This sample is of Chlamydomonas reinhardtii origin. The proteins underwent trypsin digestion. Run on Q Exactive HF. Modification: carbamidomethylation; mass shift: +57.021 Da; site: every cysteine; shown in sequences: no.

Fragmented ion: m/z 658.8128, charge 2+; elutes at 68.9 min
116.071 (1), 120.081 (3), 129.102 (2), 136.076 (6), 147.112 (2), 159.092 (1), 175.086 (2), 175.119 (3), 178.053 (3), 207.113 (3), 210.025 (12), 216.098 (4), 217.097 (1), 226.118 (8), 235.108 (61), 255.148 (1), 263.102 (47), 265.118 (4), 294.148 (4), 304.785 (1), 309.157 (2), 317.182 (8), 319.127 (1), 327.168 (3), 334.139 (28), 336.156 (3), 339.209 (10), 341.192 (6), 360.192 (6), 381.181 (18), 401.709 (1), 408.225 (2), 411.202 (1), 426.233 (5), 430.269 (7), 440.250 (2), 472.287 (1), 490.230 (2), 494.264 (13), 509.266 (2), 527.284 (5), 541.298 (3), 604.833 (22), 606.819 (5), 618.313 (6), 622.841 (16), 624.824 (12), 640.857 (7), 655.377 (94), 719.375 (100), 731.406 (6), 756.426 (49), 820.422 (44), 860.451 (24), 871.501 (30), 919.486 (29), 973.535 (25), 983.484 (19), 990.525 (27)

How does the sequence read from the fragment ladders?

From precursor m/z 658.8128 and charge 2+, the neutral mass comes to 1315.611 Da.

y ions read from the C-terminal end; the starting point is water plus a proton (19.018):
y1 147.112: +128.094 = K
y2 294.148: +147.036 = M(+15.99)
y3 381.181: +87.033 = S
y4 494.264: +113.083 = L/I
y6 719.375: +225.111 = a gap that may be P + Q (this step gives no order)
y7 820.422: +101.047 = T
y8 983.484: +163.062 = Y
From the final y ion to the whole peptide (MH+): 333.13 = a gap that may be F + W, or M(+15.99) + W (this step gives no order)

b series, read from the N-terminus, starting from a proton (1.007):
b2 263.102: +262.095 = a gap that may be D + F, or M + M (this step gives no order)
b3 334.139: +71.037 = A

Result: [gap 262.095]AYT[gap 225.111]LSM[+15.9949]K, incomplete where a mass is shown. L = Leu or Ile.

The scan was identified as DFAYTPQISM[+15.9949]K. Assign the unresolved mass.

Gap 262.095 -> DF (262.095)
Gap 225.111 -> PQ (225.111)
The peptide's calculated mass is 1315.612 Da.

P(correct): 99%
Fragment matches: 147.112 -> y1, 294.148 -> y2, 381.181 -> y3, 494.264 -> y4, 719.375 -> y6, 360.192 -> y6++, 820.422 -> y7, 983.484 -> y8, 263.102 -> b2, 334.139 -> b3, 129.102 -> y1-H2O, 317.182 -> y3-CH4SO, 655.377 -> y6-CH4SO, 756.426 -> y7-CH4SO, 401.709 -> y7-H2O++, 919.486 -> y8-CH4SO, 990.525 -> y9-CH4SO, 235.108 -> a2, 226.118 -> internal PQ, 265.118 -> internal YT, 309.157 -> internal TPQ-H2O, 327.168 -> internal TPQ, 336.156 -> internal AYT, 426.233 -> internal PQIS, 440.250 -> internal TPQI, 490.230 -> internal YTPQ, 120.081 -> immonium F, 136.076 -> immonium Y